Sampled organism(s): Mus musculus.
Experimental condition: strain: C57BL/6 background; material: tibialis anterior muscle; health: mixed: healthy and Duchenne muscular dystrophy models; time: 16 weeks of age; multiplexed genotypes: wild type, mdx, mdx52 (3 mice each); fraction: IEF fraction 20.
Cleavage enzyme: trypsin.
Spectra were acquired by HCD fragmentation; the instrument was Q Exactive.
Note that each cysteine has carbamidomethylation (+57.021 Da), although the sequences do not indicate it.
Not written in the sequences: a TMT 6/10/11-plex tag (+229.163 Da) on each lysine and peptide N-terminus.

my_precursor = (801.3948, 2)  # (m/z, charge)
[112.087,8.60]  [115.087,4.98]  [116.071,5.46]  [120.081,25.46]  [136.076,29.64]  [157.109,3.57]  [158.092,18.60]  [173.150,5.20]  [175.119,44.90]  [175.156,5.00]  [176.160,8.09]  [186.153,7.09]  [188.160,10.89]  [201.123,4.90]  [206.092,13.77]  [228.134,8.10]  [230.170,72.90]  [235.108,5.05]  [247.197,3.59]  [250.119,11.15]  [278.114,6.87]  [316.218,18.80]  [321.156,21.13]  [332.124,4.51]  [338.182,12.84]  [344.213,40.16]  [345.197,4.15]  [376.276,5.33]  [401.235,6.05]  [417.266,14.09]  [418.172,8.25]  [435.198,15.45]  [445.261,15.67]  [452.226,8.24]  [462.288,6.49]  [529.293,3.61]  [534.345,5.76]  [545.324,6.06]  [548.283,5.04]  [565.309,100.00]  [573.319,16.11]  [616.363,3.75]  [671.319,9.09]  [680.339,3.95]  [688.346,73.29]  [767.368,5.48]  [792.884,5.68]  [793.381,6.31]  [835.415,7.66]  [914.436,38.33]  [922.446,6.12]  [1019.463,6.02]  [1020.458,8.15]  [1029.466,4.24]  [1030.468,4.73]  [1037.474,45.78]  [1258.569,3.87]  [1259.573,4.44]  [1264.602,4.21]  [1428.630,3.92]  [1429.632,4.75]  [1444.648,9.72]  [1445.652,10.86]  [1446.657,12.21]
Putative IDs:
1. NTQDFSDINYR: secure, 99%
Modified residues: only the fixed ones | Elemental formula: C66[13C]4H105N18[15N]O24 | Intensity explained: 82% | Cleavages seen: 10 of 10 | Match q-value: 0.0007 | Residues the ladder does not order: none
Annotation:
  112.087 imm(R-17)
  120.081 imm(F)
  136.076 imm(Y)
  157.109 y1-18
  158.092 y1-17
  175.119 y1
  228.134 internal IN
  230.170 tag ion
  235.108 internal FS
  250.119 internal NY-28
  278.114 internal NY
  316.218 a1
  321.156 y2-17
  338.182 y2
  344.213 b1
  417.266 a2
  435.198 y3-17
  445.261 b2
  452.226 y3
  545.324 a3
  548.283 y4-17
  565.309 y4
  573.319 b3
  671.319 b4-17
  680.339 y5
  688.346 b4
  767.368 y6
  792.884 precursor-17^2
  793.381 precursor-17^2 M+1
  835.415 b5
  914.436 y7
  922.446 b6
  1019.463 b7-18
  1029.466 y8
  1030.468 y8 M+1
  1037.474 b7
  1258.569 y10
  1259.573 y10 M+1
  1264.602 b9